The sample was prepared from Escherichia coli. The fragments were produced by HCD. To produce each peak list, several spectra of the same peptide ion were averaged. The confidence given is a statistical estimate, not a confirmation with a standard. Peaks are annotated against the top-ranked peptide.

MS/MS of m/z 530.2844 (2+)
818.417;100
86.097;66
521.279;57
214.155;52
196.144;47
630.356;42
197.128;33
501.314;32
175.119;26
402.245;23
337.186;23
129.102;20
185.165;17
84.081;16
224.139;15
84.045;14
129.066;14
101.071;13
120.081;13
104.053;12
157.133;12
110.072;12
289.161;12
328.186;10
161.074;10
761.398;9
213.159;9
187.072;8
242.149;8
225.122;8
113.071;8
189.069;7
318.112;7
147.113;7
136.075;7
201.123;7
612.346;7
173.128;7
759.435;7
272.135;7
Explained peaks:
175.119: y1
289.161: y2
402.245: y3
501.314: y4
630.356: y5
761.398: y6
818.417: y7
242.149: b2
272.135: y2-NH3
612.346: y5-H2O
224.139: b2-H2O
225.122: b2-NH3
101.071: a1
214.155: a2
521.279: prec-H2O^2
161.074: int(GM-CO)
185.165: int(VL-CO)
189.069: int(GM)
213.159: int(VL)
318.112: int(GME)
84.045: E-H2O immonium
86.097: L/I immonium
104.053: M immonium
Putative IDs:
1. QIGMEVLNR [0.99]
PTMs: none
Theoretical neutral mass: 1058.5543 Da
Matched intensity: 69%
Bond coverage: 7 of 8
Protein: Translation initiation factor IF-3 (infC, P0A707)
Position in protein: 139-147